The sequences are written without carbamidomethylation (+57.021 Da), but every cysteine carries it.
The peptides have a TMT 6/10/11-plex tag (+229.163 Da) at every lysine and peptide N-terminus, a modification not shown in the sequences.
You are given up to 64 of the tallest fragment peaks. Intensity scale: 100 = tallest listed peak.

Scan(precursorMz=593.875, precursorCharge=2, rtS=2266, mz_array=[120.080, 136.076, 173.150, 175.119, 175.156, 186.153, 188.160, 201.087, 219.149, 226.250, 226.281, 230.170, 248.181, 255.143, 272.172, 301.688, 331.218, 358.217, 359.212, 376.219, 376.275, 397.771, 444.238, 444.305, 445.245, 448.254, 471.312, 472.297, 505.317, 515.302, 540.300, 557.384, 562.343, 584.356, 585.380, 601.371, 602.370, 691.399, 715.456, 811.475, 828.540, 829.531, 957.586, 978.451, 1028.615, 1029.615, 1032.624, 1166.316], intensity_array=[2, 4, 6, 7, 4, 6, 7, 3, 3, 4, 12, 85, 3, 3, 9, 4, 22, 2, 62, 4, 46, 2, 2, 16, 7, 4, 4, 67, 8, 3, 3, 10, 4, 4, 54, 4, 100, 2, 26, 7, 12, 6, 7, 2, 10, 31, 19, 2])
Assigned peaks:
602.370 → y5+
230.170 → cleaved tag
472.297 → b2+
359.212 → b1+
585.380 → b3+
715.456 → y6+
331.218 → y2+
444.305 → a2+
828.540 → y7+
557.384 → a3+
175.119 → y1+
584.356 → y5-H2O+
301.688 → y5++
Leading candidate: ELIATVRR [long shot]; or ELLASLRR [long shot]
Another sequence also explains some of the peaks.

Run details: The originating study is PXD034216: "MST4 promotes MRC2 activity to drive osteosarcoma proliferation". Taxon: Homo sapiens. The sample: strain: SaOS-2; material: osteosarcoma cells; tmt mix: MST4 overexpression and empty vector control, three replicates each. Protease used: trypsin. MS2 spectra: HCD, acquired on Orbitrap Fusion.